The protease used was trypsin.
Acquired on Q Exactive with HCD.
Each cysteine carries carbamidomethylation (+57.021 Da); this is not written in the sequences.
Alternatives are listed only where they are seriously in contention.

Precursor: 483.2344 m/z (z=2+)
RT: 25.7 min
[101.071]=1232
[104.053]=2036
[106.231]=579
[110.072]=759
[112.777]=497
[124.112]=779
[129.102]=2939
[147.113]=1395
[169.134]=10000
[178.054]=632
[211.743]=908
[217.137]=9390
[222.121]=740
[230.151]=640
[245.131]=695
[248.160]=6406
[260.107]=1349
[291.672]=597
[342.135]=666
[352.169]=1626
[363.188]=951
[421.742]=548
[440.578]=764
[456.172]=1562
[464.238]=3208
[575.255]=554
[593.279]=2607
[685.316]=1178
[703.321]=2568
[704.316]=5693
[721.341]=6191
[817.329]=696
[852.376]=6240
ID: IMQETDTK (prob. 99%)
Chemical formula: C39H68N10O16S
Monoisotopic mass: 964.4535 Da
Error: +0.7 ppm
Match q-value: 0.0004
Marked peaks:
[101.071]=1232 (immonium Q)
[104.053]=2036 (immonium M)
[106.231]=579 (?)
[110.072]=759 (?)
[112.777]=497 (?)
[124.112]=779 (?)
[129.102]=2939 (y1-H2O)
[147.113]=1395 (y1)
[169.134]=10000 (?)
[178.054]=632 (?)
[211.743]=908 (?)
[217.137]=9390 (a2)
[222.121]=740 (?)
[230.151]=640 (y2-H2O)
[245.131]=695 (b2)
[248.160]=6406 (y2)
[260.107]=1349 (internal MQ)
[291.672]=597 (?)
[342.135]=666 (?)
[352.169]=1626 (y6-H2O++)
[363.188]=951 (y3)
[421.742]=548 (?)
[440.578]=764 (?)
[456.172]=1562 (?)
[464.238]=3208 (y4)
[575.255]=554 (?)
[593.279]=2607 (y5)
[685.316]=1178 (?)
[703.321]=2568 (y6-H2O)
[704.316]=5693 (y6-NH3)
[721.341]=6191 (y6)
[817.329]=696 (?)
[852.376]=6240 (y7)